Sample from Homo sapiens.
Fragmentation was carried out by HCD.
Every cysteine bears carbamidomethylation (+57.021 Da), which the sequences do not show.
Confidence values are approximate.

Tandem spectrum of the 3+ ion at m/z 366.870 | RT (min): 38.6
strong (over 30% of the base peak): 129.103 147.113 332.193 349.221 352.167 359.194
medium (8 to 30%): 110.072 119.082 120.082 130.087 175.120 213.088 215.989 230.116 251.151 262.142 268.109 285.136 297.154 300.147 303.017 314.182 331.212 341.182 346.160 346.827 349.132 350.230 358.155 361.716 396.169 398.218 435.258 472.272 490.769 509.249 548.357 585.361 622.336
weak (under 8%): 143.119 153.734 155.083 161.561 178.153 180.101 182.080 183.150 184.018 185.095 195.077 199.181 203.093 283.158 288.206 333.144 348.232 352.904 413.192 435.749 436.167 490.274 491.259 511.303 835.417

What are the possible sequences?
TQFHLLPDK
Reliability: 0.99

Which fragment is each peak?
110.072: immonium H, 120.082: immonium F, 129.103: y1-H2O, 130.087: y1-NH3, 147.113: y1, 180.101: y3^2+, 213.088: b2-NH3, 230.116: b2, 262.142: y2, 341.182: y3-H2O, 359.194: y3, 361.716: y6^2+, 398.218: internal FHL, 413.192: internal QFH, 472.272: y4, 490.274: y8-H2O^2+, 490.769: y8-NH3^2+, 511.303: internal FHLL, 585.361: y5

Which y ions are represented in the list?
y1, y2, y3, y4, y5 and y6.

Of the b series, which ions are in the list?
b2.

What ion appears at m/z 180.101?
That's y3^2+ at m/z 180.101, in other words the last 3 residues (PDK), charge 2+.